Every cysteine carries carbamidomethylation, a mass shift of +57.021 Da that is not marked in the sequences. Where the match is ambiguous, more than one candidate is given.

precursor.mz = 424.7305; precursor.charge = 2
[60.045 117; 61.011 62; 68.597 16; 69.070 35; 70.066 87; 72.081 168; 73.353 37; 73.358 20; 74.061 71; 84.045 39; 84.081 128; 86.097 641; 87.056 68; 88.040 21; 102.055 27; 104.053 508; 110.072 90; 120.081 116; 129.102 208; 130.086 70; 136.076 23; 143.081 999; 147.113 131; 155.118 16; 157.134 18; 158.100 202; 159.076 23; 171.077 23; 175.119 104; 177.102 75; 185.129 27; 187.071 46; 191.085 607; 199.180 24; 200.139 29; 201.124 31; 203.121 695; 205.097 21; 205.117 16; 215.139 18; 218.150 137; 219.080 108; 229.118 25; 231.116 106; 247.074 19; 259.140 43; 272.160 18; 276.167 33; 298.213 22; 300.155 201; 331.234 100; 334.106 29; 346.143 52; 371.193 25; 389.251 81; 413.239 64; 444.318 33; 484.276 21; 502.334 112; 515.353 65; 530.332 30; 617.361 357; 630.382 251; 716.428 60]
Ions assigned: 147.113 is y1 +K; 218.150 is y2 +A; 331.234 is y3 +L; 444.318 is y4 +L; 515.353 is y5 +A; 630.382 is y6 +D; 219.080 is b2 +SM; 334.106 is b3 +D; 129.102 is y1-H2O; 130.086 is y1-NH3; 200.139 is y2-H2O; 201.124 is y2-NH3; 60.045 is a1; 191.085 is a2; 298.213 is int. ALL; 300.155 is int. DAL; 413.239 is int. DALL; 84.081 is imm(K-NH3); 86.097 is imm(L/I); 88.040 is imm(D); 104.053 is imm(M)
Top hit: SMDALLAK, firm
PTMs: none
Chemical formula: C36H65N9O12S
Backbone bonds with an ion: 6 of 7
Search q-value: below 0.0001
Protein match: 26S proteasome regulatory subunit RPN3 (NEMVEDRAFT_v1g233482, A7SQQ7)
Location: 164-171
Species: Nematostella vectensis
Order not fixed by the main ion series: S1-M2
Apparently also in the isolation window: MVDIITR (2+), giving 175.119 is y1; 231.116 is b2; 276.167 is y2; 346.143 is b3; 389.251 is y3; 502.334 is y4; 617.361 is y5; 716.428 is y6

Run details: Material from Nematostella vectensis was analysed. Eggs dejellied with cysteine; lysis in 8 M urea/ammonium bicarbonate, DTT/iodoacetamide, trypsin digestion, C18 StageTip desalting; nanoUHPLC 180-min gradient on 50 cm PepMap C18, Q Exactive Plus, data-dependent top-15 HCD. The enzyme used for digestion was trypsin. Fragmented using HCD.